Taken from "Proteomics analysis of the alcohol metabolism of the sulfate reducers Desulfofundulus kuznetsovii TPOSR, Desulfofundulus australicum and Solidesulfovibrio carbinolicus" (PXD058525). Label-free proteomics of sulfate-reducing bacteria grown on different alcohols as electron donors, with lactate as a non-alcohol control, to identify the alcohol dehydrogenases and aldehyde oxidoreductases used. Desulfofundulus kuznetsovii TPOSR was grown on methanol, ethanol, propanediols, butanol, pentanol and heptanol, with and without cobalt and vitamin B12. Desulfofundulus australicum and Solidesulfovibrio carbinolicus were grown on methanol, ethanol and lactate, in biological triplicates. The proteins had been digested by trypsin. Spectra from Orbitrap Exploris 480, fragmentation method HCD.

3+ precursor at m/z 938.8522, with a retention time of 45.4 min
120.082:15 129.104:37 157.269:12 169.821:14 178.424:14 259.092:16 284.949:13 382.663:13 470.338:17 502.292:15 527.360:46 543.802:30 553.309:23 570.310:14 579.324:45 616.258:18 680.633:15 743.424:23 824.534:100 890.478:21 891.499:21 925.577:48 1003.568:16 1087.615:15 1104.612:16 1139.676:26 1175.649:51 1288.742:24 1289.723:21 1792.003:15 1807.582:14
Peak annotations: 470.338 y4; 527.360 y5; 824.534 y8; 925.577 y9; 1139.676 y11; 743.424 b7; 890.478 b8; 1003.568 b9; 502.292 b9^2; 1104.612 b10; 1175.649 b11; 1288.742 b12; 129.104 y1-H2O; 543.802 b10-H2O^2; 579.324 b11-H2O^2; 120.082 F immonium
Best hit: RTGLSVEFLTALEEEDVTPSIGPLLK - high
PTMs: none; Calculated mass: 2813.5062 Da; Precursor error: +10.1 ppm; Cleavages seen: 11 of 25; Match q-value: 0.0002; Protein match: XRE family transcriptional regulator (C3Y92_09040, A0A4V0YQS9); Residues: 27-52; Measured neutral mass: 2813.535 Da